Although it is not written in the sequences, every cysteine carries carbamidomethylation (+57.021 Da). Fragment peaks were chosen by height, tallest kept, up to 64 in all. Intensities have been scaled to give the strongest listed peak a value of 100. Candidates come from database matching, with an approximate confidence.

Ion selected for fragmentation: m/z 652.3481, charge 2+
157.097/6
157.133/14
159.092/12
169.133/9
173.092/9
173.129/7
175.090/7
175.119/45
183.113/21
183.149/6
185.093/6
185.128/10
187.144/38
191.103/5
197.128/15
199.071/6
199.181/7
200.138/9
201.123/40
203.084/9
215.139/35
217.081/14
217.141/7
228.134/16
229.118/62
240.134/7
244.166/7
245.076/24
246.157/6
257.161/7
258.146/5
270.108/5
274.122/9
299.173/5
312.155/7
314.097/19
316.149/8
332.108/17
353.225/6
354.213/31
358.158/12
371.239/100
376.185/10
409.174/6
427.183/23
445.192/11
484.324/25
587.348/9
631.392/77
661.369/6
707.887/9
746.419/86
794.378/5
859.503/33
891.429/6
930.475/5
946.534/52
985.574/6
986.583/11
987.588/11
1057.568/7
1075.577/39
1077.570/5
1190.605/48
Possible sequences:
- IDESLDFIPVR - 0.99
Modified residues: none; Mass error: -0.2 ppm; Backbone bonds with an ion: 9 of 10; Order not fixed by the main ion series: P9-V10
Peak identities:
int PV-CO 169.133
y1 175.119
int PV 197.128
int ES-H2O 199.071
a2 201.123
int ES 217.081
b2 229.118
int DE 245.076
y2-NH3 257.161
int DES-H2O 314.097
int SLD 316.149
int DES 332.108
y3-NH3 354.213
b3 358.158
y3 371.239
int LDF 376.185
b4-H2O 427.183
b4 445.192
y4 484.324
y5 631.392
y6 746.419
y7 859.503
y8 946.534
y9-H2O 1057.568
y9 1075.577
y10 1190.605

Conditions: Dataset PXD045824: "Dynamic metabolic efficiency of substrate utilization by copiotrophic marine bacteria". The study covers Alteromonas macleodii and Ruegeria pomeroyi DSS-3. Recorded for this sample: strain: DSS-3; material: cells; medium: acetate. Enzyme used for proteolysis: trypsin. Spectra were acquired on Orbitrap Fusion.